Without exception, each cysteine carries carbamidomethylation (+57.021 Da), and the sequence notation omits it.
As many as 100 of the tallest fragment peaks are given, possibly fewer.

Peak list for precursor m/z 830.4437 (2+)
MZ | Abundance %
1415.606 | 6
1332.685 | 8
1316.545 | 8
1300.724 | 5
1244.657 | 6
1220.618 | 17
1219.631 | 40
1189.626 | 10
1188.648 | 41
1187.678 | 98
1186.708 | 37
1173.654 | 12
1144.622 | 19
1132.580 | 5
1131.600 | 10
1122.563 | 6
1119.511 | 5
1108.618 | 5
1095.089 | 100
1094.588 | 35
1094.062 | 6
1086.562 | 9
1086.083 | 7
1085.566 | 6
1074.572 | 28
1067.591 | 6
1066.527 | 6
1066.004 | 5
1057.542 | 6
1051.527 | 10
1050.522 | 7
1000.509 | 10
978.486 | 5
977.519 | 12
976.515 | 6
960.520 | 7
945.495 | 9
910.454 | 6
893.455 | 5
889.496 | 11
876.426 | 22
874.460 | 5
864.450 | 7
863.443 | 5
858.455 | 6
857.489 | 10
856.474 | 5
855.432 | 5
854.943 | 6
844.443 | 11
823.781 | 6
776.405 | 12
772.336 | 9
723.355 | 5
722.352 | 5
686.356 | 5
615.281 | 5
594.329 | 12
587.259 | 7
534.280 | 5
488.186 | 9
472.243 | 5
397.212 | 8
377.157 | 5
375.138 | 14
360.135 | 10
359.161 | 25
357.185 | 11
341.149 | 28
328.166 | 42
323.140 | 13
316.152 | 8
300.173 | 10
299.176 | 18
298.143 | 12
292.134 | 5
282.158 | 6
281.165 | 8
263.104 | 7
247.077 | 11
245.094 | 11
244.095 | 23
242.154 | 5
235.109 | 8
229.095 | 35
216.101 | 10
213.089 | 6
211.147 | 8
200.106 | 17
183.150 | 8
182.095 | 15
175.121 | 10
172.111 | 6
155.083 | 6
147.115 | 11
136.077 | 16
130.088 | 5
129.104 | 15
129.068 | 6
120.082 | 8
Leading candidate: NNVLPVFDNLMQQK (moderate)
Neutral mass: 1658.873 Da
Fragment ions: F immonium at 120.082; y1-H2O+ at 129.104; y1-NH3+ at 130.088; y1+ at 147.115; b2+ at 229.095; a3+ at 300.173; b3+ at 328.166; y4+ at 534.280; y7+ at 876.426; y9+ at 1122.563; y10+ at 1219.631; y11+ at 1332.685

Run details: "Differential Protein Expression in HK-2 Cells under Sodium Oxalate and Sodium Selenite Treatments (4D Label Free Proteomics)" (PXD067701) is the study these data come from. The material is from Homo sapiens. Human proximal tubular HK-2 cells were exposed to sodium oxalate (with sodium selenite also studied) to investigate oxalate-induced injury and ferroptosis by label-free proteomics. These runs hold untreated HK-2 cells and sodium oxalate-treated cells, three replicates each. Conditions of this sample: strain: HK-2; material: cells. Digestion protease: trypsin. Instrument: Q Exactive (fragmentation by HCD).